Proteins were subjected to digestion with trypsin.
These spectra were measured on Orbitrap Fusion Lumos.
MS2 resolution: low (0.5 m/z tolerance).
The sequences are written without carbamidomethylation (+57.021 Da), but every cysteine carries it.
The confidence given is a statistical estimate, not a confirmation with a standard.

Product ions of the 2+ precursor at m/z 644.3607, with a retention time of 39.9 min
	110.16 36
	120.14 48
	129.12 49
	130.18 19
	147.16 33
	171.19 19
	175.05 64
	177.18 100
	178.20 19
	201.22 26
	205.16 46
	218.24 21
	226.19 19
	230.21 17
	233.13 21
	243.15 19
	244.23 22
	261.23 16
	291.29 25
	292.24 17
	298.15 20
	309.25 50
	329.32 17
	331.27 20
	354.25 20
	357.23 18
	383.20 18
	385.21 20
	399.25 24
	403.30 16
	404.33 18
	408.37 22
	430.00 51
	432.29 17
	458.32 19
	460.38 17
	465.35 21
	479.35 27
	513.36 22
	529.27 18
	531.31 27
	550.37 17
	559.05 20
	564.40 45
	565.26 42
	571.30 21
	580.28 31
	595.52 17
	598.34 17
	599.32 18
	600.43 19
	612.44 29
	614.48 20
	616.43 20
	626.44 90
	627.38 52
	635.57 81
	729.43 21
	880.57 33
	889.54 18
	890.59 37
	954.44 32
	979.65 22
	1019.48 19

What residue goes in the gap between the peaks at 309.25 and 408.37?
Measured gap 99.12 versus residue mass 99.07: a match to valine (V).

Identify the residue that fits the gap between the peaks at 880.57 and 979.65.
It works out to 99.08, which fits valine (V) (residue mass 99.07).

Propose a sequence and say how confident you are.
GNHVLAHEVLAK, probability 99%

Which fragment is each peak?
110.16 imm(H) | 129.12 y1-H2O | 147.16 y1 | 201.22 y2-NH3 | 218.24 y2 | 291.29 b3-H2O | 309.25 b3 | 331.27 y3 | 408.37 b4 | 430.00 b8^2 or y4 | 635.57 parent-H2O^2 | 729.43 b7 | 880.57 y8 | 979.65 y9

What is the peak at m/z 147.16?
That peak, m/z 147.16, is y1: the last residue (K), charge 1+.

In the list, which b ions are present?
b3, b4 and b7.

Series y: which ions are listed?
y1, y2, y3, y8 and y9.

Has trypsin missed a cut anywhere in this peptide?
Missed sites: 0.